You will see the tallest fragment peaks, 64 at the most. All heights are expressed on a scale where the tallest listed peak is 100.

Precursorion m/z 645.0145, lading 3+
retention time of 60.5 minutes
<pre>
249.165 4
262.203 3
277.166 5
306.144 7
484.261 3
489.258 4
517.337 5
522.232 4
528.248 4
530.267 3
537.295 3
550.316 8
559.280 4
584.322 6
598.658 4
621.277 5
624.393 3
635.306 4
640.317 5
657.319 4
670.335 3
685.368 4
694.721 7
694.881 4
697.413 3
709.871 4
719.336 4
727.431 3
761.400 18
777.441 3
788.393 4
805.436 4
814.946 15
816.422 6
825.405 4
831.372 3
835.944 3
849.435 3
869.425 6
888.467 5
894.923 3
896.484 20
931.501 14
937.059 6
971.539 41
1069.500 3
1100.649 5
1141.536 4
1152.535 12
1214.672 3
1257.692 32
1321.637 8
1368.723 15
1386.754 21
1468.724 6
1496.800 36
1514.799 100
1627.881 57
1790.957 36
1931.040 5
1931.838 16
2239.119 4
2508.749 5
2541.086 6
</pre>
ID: AAYLQETGKPLDETLK[Formyl]K, medium
Peak annotations: 306.14 is b3+; 517.34 is y4+; 530.27 is b10++; 550.32 is y9++; 685.37 is y12-NH3++; 761.40 is y6+; 805.44 is y14-H2O++; 931.50 is y16++; 971.54 is y8+; 1257.69 is y11+; 1368.72 is y12-H2O+; 1386.75 is y12+; 1496.80 is y13-H2O+; 1514.80 is y13+; 1627.88 is y14+; 1790.96 is y15+

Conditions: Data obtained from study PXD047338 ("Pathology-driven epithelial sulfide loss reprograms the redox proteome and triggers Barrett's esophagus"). The sample material stems from Homo sapiens. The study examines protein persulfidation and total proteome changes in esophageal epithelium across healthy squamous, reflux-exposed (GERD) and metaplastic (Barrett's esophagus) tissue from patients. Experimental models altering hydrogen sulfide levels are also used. Recorded for this sample: material: esophageal biopsy. Digest: trypsin. Mass spectrometer: timsTOF Pro 2.